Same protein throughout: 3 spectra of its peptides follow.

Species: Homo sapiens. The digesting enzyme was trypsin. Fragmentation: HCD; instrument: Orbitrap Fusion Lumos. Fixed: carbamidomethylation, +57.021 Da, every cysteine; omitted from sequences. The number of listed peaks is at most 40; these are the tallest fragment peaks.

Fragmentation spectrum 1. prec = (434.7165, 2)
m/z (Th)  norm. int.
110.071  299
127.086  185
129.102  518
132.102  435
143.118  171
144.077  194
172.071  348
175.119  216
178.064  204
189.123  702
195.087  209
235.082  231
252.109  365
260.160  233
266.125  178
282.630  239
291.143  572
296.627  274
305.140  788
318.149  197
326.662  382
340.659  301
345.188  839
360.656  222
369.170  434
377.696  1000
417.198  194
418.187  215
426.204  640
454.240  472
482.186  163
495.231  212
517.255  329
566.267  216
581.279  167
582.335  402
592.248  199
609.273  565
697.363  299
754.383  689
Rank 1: NGDKGHAGL
Confidence in the match: 0.99
Peak identities: 110.071 immonium H, 132.102 y1+, 144.077 a2+, 172.071 b2+, 189.123 y2+, 195.087 internal GH, 260.160 y3+, 266.125 internal GHA, 296.627 b6-NH3++, 305.140 b6++, 340.659 b7++, 360.656 b8-NH3++, 369.170 b8++, 377.696 y8++, 426.204 precursor-NH3++, 454.240 y5+, 581.279 a6+, 582.335 y6+, 592.248 b6-NH3+, 609.273 b6+, 697.363 y7+, 754.383 y8+

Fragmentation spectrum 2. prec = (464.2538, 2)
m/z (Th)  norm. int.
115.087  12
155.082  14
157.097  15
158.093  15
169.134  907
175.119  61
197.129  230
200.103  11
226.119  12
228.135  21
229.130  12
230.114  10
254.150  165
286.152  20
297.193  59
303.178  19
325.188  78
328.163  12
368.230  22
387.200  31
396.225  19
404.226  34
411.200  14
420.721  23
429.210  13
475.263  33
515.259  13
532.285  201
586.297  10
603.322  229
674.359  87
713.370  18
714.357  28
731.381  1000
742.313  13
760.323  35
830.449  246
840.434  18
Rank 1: PVGAAGATGAR
Confidence in the match: 0.99
Peak identities: 157.097 internal VG, 158.093 y1-NH3+, 169.134 a2+, 175.119 y1+, 197.129 b2+, 200.103 internal GAA, 228.135 internal VGA, 229.130 y2-NH3+, 230.114 internal GAT, 254.150 b3+, 286.152 y3-NH3+, 297.193 a4+, 303.178 y3+, 325.188 b4+, 368.230 a5+, 387.200 y4-NH3+, 396.225 b5+, 404.226 y4+, 475.263 y5+, 515.259 y6-NH3+, 532.285 y6+, 586.297 y7-NH3+, 603.322 y7+, 674.359 y8+, 713.370 y9-H2O+, 714.357 y9-NH3+, 731.381 y9+, 830.449 y10+

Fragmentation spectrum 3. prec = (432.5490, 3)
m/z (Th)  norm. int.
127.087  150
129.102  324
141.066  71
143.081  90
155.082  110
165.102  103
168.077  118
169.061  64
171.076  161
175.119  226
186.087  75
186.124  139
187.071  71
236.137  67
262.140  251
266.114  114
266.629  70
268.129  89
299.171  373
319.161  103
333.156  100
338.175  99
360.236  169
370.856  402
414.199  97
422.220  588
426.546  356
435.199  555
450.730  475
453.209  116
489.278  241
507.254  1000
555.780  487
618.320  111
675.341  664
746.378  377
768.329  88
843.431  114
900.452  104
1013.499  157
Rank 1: QGPPGPSGEEGKR
Confidence in the match: 0.99
Peak identities: 127.087 internal GP-CO, 155.082 internal GP, 168.077 b2-H2O+, 169.061 b2-NH3+, 175.119 y1+, 186.087 b2+, 186.124 internal GK, 187.071 internal GE, 236.137 y4-H2O++, 266.114 b3-NH3+, 338.175 y6++, 360.236 y3+, 370.856 y11+++, 426.546 precursor-H2O+++, 489.278 y4+, 507.254 y10++, 555.780 y11++, 618.320 y5+, 675.341 y6+, 1013.499 y10+

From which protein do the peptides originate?
Collagen alpha-2(I) chain (COL1A2, P08123).

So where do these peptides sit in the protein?
PVGAAGATGAR (332-342), QGPPGPSGEEGKR (369-381), NGDKGHAGL (507-515).

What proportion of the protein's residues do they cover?
2% coverage, from 33 of 1366 residues.